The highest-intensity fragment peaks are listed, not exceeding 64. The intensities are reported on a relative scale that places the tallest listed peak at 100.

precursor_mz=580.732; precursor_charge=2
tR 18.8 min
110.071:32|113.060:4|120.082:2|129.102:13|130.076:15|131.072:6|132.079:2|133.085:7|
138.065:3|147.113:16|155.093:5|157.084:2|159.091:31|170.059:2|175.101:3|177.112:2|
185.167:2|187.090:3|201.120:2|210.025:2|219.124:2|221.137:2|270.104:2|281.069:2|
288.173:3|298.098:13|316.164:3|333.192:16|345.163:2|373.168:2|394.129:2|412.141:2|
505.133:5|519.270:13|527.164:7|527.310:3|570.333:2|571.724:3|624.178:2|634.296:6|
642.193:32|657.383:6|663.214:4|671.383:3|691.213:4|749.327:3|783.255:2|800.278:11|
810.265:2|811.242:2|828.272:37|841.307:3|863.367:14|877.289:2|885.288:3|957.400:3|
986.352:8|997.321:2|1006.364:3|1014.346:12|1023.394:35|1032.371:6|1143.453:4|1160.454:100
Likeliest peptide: HC[+57.0215]NDDWWK
Confidence: 99%
Modifications: carbamidomethylation on C2
Formula: C51H65N15O15S
Theoretical neutral mass: 1159.4505 Da
Cleavages seen: 7 of 7
Fragment matches:
- 110.071: imm. H
- 129.102: y1-H2O+
- 147.113: y1+
- 159.091: imm. W
- 270.104: a2+
- 298.098: b2+
- 316.164: y2-NH3+
- 333.192: y2+
- 373.168: int. WW
- 394.129: b3-H2O+
- 412.141: b3+
- 505.133: int. C[+57.0215]NDD
- 519.270: y3+
- 527.164: b4+
- 571.724: p-H2O++
- 624.178: b5-H2O+
- 634.296: y4+
- 642.193: b5+
- 749.327: y5+
- 800.278: a6+
- 810.265: b6-H2O+
- 811.242: b6-NH3+
- 828.272: b6+
- 863.367: y6+
- 986.352: a7+
- 997.321: b7-NH3+
- 1006.364: y7-NH3+
- 1014.346: b7+
- 1023.394: y7+
- 1160.454: p+

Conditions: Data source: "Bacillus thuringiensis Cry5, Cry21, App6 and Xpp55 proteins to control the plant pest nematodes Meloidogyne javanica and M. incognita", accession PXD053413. The sample material stems from Bacillus thuringiensis. Proteins were proteolysed with trypsin. These spectra were measured on TripleTOF 6600.